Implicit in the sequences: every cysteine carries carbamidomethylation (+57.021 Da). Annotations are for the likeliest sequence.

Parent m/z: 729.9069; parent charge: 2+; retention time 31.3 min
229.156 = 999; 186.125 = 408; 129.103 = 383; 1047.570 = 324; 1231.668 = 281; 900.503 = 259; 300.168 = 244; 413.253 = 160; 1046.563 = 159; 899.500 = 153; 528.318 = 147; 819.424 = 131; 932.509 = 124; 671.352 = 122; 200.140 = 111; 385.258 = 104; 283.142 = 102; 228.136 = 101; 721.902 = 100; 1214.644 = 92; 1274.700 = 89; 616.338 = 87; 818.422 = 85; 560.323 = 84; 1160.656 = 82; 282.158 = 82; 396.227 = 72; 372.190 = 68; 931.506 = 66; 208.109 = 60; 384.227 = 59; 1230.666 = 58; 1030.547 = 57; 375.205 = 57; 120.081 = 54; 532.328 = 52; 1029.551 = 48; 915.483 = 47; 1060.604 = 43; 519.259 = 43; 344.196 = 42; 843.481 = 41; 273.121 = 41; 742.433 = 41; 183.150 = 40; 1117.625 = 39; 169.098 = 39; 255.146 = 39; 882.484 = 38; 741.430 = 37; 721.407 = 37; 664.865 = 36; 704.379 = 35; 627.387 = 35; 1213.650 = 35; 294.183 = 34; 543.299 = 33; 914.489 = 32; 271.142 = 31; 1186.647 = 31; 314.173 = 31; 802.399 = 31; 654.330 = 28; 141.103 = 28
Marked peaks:
229.156 → y2 +PI
528.318 → y5 +KGN
627.387 → y6 +V
741.430 → y7 +N
899.500 → y9 +GT
1046.563 → y10 +F
186.125 → b2 +GK
300.168 → b3 +N
413.253 → b4 +L
560.323 → b5 +F
931.506 → b9
1230.666 → b12 +KGN
1029.551 → y10-17
169.098 → b2-17
282.158 → b3-18
283.142 → b3-17
396.227 → b4-17
543.299 → b5-17
1213.650 → b12-17
385.258 → a4
532.328 → a5
200.140 → internal NL-28
228.136 → internal NL
273.121 → internal GTN
372.190 → internal GTNV
375.205 → internal NLF
120.081 → imm(F)
1030.547 → y10-17 M+1
Top candidate: GKNLFGTNVKGNPI
Est. probability: 0.99
Modifications: none
Monoisotopic mass: 1457.7991 Da
Error: +0.1 ppm
Explained intensity: 54%
Cleavages seen: 8 of 13
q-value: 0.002
Protein match: Microbial anti-inflammatory molecule (FAEPRAA2165_01342, C7H4X2)
Organism: Faecalibacterium duncaniae
Observed mass: 1457.799 Da
Order not fixed by the main ion series: G1-K2, G6-T7, K10-N12, P13-I14

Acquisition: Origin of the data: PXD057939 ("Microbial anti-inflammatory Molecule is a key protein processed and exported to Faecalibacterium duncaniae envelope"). Sample organism: Faecalibacterium duncaniae. Sample conditions: strain: A2-165; medium: BHIS-GAC (brain heart infusion, yeast extract, glucose, acetate, cysteine); material: culture supernatant; extract: Oasis HLB solid-phase extraction, 10 kDa filtrate (peptides); time: 25 h (late stationary phase). The analysis was done without digesting the sample with a protease. The spectra come from Orbitrap Fusion Lumos, and fragmentation was by HCD.